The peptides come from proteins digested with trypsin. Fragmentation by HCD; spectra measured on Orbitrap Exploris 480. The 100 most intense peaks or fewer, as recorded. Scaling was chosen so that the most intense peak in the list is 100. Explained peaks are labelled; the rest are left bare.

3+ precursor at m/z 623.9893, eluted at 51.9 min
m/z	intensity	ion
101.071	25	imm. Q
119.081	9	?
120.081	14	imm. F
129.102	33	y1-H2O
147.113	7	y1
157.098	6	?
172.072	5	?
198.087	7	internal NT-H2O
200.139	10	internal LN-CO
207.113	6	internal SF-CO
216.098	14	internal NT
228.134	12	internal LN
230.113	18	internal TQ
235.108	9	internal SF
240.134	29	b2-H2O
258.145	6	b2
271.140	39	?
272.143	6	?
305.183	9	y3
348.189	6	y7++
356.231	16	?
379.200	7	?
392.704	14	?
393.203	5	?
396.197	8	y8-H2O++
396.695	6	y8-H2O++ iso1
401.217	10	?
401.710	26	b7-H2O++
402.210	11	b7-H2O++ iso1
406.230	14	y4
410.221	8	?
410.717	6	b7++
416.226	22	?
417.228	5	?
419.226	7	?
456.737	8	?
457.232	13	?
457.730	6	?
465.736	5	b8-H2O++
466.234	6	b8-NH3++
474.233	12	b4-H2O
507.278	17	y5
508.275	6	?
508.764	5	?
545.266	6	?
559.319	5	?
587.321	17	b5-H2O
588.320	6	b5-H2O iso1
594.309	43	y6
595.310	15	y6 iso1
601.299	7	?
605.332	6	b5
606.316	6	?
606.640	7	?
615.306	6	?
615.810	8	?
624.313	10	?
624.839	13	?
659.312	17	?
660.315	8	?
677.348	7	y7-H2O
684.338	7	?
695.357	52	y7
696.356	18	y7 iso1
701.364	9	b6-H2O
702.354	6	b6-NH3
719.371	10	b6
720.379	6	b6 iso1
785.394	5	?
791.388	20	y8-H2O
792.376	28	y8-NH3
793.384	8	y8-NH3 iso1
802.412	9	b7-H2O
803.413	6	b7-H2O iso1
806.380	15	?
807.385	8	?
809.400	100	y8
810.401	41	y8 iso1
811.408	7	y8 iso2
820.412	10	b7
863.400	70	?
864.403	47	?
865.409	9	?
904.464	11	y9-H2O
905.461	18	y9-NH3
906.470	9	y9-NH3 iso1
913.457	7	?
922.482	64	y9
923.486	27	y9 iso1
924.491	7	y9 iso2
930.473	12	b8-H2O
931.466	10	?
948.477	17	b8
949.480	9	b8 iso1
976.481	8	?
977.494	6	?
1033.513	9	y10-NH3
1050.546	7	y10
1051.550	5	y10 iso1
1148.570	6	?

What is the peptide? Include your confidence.
1) EKSFLNTQLNTSTTGTK - secure
Another precursor seems to contribute: VGNIGFNEPGSR [z=2] - b2 157.098, b3 271.140, y4 416.226, y5 545.266, y6 659.312, y7 806.380, y8 863.400, y9 976.481